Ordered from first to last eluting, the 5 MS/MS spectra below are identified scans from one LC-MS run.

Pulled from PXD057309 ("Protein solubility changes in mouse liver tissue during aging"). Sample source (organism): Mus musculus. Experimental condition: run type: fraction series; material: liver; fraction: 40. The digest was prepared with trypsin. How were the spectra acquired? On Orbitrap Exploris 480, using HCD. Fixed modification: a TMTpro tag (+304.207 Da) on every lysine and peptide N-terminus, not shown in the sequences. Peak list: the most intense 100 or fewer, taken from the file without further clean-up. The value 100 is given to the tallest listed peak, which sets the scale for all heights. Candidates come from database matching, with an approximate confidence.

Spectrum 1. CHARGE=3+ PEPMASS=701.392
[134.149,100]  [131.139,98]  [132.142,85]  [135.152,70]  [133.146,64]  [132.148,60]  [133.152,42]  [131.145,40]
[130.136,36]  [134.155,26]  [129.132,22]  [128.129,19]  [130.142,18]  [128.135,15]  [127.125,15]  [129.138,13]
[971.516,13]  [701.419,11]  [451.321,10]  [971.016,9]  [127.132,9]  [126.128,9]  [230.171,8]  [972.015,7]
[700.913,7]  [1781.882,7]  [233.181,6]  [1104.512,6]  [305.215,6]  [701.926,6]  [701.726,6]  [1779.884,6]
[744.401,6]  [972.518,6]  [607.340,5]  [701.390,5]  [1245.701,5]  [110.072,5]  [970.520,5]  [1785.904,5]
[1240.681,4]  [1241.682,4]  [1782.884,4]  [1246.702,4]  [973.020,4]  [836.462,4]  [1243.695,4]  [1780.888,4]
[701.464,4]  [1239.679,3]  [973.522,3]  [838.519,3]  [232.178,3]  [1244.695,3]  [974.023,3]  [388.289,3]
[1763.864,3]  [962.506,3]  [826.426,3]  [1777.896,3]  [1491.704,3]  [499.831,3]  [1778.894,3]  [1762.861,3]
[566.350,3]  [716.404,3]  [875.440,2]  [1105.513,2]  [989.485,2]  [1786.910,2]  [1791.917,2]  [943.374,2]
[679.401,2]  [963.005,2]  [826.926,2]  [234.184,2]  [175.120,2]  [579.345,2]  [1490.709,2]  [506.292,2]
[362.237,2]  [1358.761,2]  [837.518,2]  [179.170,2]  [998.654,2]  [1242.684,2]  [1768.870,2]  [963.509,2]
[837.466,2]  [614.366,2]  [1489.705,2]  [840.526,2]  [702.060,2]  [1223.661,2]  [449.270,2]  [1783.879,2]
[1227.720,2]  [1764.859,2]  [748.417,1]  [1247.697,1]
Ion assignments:
110.072  immonium H
126.128  reporter ion
127.125  reporter ion
127.132  reporter ion
128.129  reporter ion
128.135  reporter ion
129.132  reporter ion
129.138  reporter ion
130.136  reporter ion
130.142  reporter ion
131.139  reporter ion
131.145  reporter ion
132.142  reporter ion
132.148  reporter ion
133.146  reporter ion
133.152  reporter ion
134.149  reporter ion
134.155  reporter ion
135.152  reporter ion
305.215  tag ion
362.237  b1
449.270  b2
451.321  y1
499.831  y3^2+
506.292  b3
566.350  y2
579.345  a4
607.340  b4
614.366  y5^2+
701.390  prec^3+
701.726  prec^3+ 13C
702.060  prec^3+ 13C2
716.404  a5
744.401  b5
748.417  y7^2+
826.426  b10^2+
826.926  b10^2+ 13C
875.440  b6
989.485  b7
998.654  y3
1104.512  b8
1105.513  b8 13C
1227.720  y5
1358.761  y6
Putative IDs:
  GSGTHMNDKDK (0.99)
Explained intensity: 79% | From protein: Basigin (Bsg, P18572) | Position in protein: 371-381 | Observed mass: 2101.154 Da

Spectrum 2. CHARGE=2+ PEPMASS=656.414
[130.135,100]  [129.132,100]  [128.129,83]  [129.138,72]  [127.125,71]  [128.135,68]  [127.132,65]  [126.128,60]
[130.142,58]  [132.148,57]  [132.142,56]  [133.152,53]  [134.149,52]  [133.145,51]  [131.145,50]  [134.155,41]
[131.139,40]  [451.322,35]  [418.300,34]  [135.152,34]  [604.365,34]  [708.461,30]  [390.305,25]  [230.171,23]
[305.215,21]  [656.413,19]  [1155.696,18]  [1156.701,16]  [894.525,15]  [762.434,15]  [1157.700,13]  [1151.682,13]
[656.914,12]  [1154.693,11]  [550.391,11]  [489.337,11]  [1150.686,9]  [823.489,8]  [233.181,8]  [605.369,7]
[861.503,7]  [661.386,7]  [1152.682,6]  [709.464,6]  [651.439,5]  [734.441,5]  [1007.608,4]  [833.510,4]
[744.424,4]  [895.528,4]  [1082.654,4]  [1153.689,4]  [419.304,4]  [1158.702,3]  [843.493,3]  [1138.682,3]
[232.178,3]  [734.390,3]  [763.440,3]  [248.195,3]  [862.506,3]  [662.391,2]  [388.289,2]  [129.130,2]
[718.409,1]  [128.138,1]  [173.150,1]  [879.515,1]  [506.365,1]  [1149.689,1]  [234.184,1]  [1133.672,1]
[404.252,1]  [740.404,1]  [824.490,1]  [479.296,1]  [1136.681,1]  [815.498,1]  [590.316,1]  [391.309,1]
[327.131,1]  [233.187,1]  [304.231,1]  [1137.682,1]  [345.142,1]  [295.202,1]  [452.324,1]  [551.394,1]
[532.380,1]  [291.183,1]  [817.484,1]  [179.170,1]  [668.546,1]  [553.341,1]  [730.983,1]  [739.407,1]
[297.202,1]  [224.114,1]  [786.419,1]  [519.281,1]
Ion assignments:
126.128  reporter ion
127.125  reporter ion
127.132  reporter ion
128.129  reporter ion
128.135  reporter ion
128.138  reporter ion
129.130  reporter ion
129.132  reporter ion
129.138  reporter ion
130.135  reporter ion
130.142  reporter ion
131.139  reporter ion
131.145  reporter ion
132.142  reporter ion
132.148  reporter ion
133.145  reporter ion
133.152  reporter ion
134.149  reporter ion
134.155  reporter ion
135.152  reporter ion
305.215  tag ion
345.142  ADGT internal
390.305  a1
391.309  a1 13C
418.300  b1
419.304  b1 13C
451.322  y1
452.324  y1 13C
489.337  b2
532.380  y2-H2O
550.391  y2
551.394  y2 13C
604.365  b3
605.369  b3 13C
651.439  y3
656.413  prec^2+
656.914  prec^2+ 13C
661.386  b4
662.391  b4 13C
708.461  y4
709.464  y4 13C
734.441  a5
744.424  b5-H2O
762.434  b5
763.440  b5 13C
823.489  y5
824.490  y5 13C
833.510  a6
843.493  b6-H2O
861.503  b6
862.506  b6 13C
894.525  y6
895.528  y6 13C
Putative IDs:
  IADGTVK (0.99)
Explained intensity: 89% | From protein: Estradiol 17 beta-dehydrogenase 5 (Akr1c6, P70694) | Position in protein: 69-75 | Observed mass: 1310.813 Da

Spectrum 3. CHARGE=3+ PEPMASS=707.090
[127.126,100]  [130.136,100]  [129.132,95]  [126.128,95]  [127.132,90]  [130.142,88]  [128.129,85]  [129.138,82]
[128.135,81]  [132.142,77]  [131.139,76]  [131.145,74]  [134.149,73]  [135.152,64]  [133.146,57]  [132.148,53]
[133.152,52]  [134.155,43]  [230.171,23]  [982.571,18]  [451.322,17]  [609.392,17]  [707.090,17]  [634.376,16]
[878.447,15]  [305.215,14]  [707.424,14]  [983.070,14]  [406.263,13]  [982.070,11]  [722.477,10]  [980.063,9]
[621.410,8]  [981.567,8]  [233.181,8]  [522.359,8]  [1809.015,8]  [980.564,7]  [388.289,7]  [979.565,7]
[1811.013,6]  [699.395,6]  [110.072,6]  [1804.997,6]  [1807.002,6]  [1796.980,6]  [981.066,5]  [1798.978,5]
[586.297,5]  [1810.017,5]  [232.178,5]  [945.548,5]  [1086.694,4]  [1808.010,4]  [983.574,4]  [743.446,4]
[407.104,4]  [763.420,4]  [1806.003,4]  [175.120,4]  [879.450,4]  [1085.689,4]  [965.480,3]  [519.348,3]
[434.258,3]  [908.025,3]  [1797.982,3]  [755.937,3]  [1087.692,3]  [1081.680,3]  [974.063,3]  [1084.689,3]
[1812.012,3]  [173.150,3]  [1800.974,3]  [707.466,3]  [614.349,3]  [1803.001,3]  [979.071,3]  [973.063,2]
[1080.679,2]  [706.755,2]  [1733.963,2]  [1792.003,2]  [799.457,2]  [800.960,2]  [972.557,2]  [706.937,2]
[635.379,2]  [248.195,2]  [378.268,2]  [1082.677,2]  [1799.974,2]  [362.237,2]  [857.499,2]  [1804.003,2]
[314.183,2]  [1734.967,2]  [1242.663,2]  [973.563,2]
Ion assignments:
126.128  reporter ion
127.126  reporter ion
127.132  reporter ion
128.129  reporter ion
128.135  reporter ion
129.132  reporter ion
129.138  reporter ion
130.136  reporter ion
130.142  reporter ion
131.139  reporter ion
131.145  reporter ion
132.142  reporter ion
132.148  reporter ion
133.146  reporter ion
133.152  reporter ion
134.149  reporter ion
134.155  reporter ion
135.152  reporter ion
305.215  tag ion
378.268  a1
406.263  b1
451.322  y1
519.348  b2
522.359  y2
609.392  y3
621.410  y6^2+
634.376  b3
635.379  b3 13C
699.395  b7^2+
707.090  prec^3+
707.424  prec^3+ 13C
722.477  y4
743.446  y8^2+
755.937  b8^2+
763.420  b4
799.457  b9^2+
800.960  y9^2+
857.499  y10^2+
878.447  b5
879.450  b5 13C
965.480  b6
Putative IDs:
  TIDEDSKLSAK (0.99)
Explained intensity: 85% | From protein: DEP domain-containing protein 7 (Depdc7, Q91WS7) | Position in protein: 478-488 | Observed mass: 2118.248 Da

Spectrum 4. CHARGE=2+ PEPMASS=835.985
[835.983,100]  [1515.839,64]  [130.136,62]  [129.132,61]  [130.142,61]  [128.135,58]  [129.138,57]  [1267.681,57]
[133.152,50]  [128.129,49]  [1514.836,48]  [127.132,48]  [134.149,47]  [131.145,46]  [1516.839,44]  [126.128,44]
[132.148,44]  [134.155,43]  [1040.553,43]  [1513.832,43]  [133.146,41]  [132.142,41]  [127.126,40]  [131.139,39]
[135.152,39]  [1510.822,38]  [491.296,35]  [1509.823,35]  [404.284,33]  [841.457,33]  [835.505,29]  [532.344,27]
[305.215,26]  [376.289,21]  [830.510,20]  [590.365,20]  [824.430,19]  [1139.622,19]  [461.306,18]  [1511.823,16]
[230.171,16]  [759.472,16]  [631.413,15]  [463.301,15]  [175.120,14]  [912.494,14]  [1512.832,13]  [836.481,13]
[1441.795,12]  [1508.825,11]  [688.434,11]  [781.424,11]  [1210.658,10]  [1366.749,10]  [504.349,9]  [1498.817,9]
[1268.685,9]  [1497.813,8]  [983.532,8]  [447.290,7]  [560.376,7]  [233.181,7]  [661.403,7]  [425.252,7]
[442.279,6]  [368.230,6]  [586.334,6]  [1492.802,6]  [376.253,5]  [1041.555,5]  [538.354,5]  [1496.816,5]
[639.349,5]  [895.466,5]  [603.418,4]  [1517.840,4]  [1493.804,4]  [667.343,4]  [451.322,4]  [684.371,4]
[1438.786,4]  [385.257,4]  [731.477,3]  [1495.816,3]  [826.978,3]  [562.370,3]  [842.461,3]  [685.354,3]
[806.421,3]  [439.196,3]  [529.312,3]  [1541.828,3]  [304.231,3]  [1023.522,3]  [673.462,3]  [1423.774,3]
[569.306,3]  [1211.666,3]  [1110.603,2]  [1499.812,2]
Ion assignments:
126.128  reporter ion
127.126  reporter ion
127.132  reporter ion
128.129  reporter ion
128.135  reporter ion
129.132  reporter ion
129.138  reporter ion
130.136  reporter ion
130.142  reporter ion
131.139  reporter ion
131.145  reporter ion
132.142  reporter ion
132.148  reporter ion
133.146  reporter ion
133.152  reporter ion
134.149  reporter ion
134.155  reporter ion
135.152  reporter ion
175.120  y1
305.215  tag ion
368.230  y3-NH3
376.289  a1
385.257  y3
404.284  b1
425.252  y4-NH3
442.279  y4
461.306  b2
504.349  a3
529.312  y5
532.344  b3
569.306  y6-NH3
586.334  y6
603.418  a4
631.413  b4
688.434  b5
731.477  a6
759.472  b6
824.430  y9-NH3
826.978  prec-H2O^2+
830.510  b7
835.983  prec^2+
836.481  prec^2+ 13C
841.457  y9
842.461  y9 13C
895.466  y10-NH3
912.494  y10
983.532  y11
1023.522  y12-NH3
1040.553  y12
1041.555  y12 13C
1139.622  y13
1210.658  y14
1211.666  y14 13C
1267.681  y15
1268.685  y15 13C
Putative IDs:
  VGAVGAAPGTGSGPLR (0.99)
Explained intensity: 71% | From protein: E3 ubiquitin-protein ligase HECTD3 (Hectd3, Q3U487) | Position in protein: 75-90 | Observed mass: 1669.955 Da

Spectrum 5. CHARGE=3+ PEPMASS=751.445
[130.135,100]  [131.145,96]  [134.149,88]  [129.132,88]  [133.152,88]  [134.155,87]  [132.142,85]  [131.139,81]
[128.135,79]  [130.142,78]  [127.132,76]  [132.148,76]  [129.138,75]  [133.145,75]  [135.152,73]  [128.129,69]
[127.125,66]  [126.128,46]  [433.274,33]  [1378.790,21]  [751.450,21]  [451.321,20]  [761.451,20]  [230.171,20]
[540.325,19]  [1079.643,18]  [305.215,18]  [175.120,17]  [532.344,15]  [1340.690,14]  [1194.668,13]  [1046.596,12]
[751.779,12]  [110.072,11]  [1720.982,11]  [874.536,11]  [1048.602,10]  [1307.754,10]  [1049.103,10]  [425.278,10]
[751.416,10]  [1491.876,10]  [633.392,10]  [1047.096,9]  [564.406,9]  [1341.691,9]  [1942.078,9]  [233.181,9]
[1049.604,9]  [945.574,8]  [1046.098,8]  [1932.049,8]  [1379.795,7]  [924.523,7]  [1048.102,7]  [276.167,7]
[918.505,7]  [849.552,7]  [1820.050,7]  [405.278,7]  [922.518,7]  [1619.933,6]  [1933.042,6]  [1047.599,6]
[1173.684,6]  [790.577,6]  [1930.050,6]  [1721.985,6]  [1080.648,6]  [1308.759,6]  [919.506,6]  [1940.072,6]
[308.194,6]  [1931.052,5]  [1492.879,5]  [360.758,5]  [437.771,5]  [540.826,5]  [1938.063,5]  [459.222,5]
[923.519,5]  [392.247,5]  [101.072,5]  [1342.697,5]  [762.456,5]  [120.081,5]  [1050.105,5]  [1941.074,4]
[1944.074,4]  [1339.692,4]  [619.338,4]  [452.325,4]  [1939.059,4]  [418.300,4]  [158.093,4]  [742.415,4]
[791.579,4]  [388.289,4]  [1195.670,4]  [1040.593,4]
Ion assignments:
101.072  immonium Q
126.128  reporter ion
127.125  reporter ion
127.132  reporter ion
128.129  reporter ion
128.135  reporter ion
129.132  reporter ion
129.138  reporter ion
130.135  reporter ion
130.142  reporter ion
131.139  reporter ion
131.145  reporter ion
132.142  reporter ion
132.148  reporter ion
133.145  reporter ion
133.152  reporter ion
134.149  reporter ion
134.155  reporter ion
135.152  reporter ion
305.215  tag ion
360.758  y3^2+
405.278  a1
425.278  y4^2+
433.274  b1
451.321  y1
452.325  y1 13C
532.344  b2
540.325  y6^2+
540.826  y6^2+ 13C
564.406  y2
633.392  b3
751.450  prec^3+
751.779  prec^3+ 13C
761.451  b4
762.456  b4 13C
849.552  y4
874.536  b5
945.574  b6
1079.643  y6
1080.648  y6 13C
1173.684  b8
1194.668  y7
1195.670  y7 13C
1307.754  y8
1308.759  y8 13C
1378.790  y9
1379.795  y9 13C
1491.876  y10
1492.879  y10 13C
1619.933  y11
1720.982  y12
1721.985  y12 13C
1820.050  y13
Putative IDs:
  QVTQLAIDTEERLK (0.99)
Explained intensity: 85% | From protein: Eukaryotic translation initiation factor 4 gamma 1 (Eif4g1, Q6NZJ6) | Position in protein: 786-799 | Observed mass: 2251.313 Da